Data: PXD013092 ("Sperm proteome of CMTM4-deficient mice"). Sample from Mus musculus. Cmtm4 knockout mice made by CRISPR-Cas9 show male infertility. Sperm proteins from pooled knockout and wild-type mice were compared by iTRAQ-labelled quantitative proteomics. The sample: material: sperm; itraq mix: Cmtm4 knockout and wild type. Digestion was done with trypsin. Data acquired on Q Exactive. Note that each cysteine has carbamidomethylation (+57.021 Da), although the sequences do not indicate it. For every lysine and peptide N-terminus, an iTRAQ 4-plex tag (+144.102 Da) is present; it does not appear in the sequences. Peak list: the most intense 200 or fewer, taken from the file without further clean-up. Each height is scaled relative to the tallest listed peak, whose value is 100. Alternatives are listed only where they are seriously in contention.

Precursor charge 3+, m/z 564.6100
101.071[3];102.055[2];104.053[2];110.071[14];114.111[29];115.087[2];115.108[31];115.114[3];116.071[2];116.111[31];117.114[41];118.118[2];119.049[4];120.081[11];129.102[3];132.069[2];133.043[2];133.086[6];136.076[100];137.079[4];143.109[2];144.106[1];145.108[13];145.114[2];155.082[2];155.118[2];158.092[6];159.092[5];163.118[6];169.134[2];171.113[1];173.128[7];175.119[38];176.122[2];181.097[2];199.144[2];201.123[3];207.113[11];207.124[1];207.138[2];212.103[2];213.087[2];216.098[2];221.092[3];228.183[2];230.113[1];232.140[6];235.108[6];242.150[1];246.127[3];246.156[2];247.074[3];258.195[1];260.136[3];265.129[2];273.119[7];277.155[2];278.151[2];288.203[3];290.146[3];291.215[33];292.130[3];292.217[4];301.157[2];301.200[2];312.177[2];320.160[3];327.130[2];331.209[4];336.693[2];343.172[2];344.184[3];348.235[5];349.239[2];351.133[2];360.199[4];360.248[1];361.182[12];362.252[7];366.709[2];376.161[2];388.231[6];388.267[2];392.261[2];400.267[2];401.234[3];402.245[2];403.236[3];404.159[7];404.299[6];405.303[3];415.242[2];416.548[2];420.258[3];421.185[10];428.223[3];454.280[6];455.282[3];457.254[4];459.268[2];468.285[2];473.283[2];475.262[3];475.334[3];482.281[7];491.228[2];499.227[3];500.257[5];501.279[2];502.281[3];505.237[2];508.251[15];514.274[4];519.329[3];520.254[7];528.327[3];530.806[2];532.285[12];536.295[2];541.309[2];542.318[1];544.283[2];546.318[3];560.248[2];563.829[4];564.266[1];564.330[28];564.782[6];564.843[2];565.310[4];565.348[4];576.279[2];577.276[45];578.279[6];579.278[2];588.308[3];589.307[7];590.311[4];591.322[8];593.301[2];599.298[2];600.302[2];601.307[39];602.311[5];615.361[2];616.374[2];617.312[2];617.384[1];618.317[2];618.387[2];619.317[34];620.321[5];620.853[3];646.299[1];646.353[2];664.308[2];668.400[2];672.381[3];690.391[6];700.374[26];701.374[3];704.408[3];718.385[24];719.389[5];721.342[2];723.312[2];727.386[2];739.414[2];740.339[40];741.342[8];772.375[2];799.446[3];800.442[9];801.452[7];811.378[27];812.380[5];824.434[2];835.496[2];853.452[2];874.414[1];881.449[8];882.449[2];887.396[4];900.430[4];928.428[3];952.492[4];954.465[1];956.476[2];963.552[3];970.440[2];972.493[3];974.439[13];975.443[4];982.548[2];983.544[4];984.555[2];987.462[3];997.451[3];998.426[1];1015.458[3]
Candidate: SVGSGSVYAYGVMDR
Conf.: 99%
Mods: only the fixed ones | Chemical formula: C70[13C]3H114N19[15N]O24S | Precursor error: -1.5 ppm | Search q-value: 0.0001 | Organism: Mus musculus | Neutral mass: 1690.808 Da | Specificity: one end was not made by the enzyme | Order not shown by the fragments: none
Fragment matches: 104.05 [M immonium], 114.11 [reporter], 115.11 [reporter], 115.11 [reporter], 116.11 [reporter], 117.11 [reporter], 118.12 [reporter 13C], 136.08 [Y immonium], 137.08 [Y immonium 13C], 145.11 [intact tag], 158.09 [y1-NH3], 175.12 [y1], 176.12 [y1 13C], 207.11 [int. YA-CO], 221.09 [int. YG], 232.14 [b1], 235.11 [int. YA], 247.07 [int. MD], 273.12 [y2-NH3], 290.15 [y2], 292.13 [int. AYG], 320.16 [int. YGV], 331.21 [b2], 388.23 [b3], 404.16 [y3-NH3], 421.19 [y3], 457.25 [b4-H2O], 475.26 [b4], 514.27 [b5-H2O], 520.25 [y4], 532.29 [b5], 560.25 [y5-NH3], 577.28 [y5], 578.28 [y5 13C], 579.28 [y5 13C2], 591.32 [a6], 601.31 [b6-H2O], 602.31 [b6-H2O 13C], 619.32 [b6], 620.32 [b6 13C], 690.39 [a7], 700.37 [b7-H2O], 701.37 [b7-H2O 13C], 718.39 [b7], 719.39 [b7 13C], 723.31 [y6-NH3], 740.34 [y6], 741.34 [y6 13C], 811.38 [y7], 812.38 [y7 13C], 853.45 [a8], 881.45 [b8], 882.45 [b8 13C], 952.49 [b9], 974.44 [y8], 975.44 [y8 13C]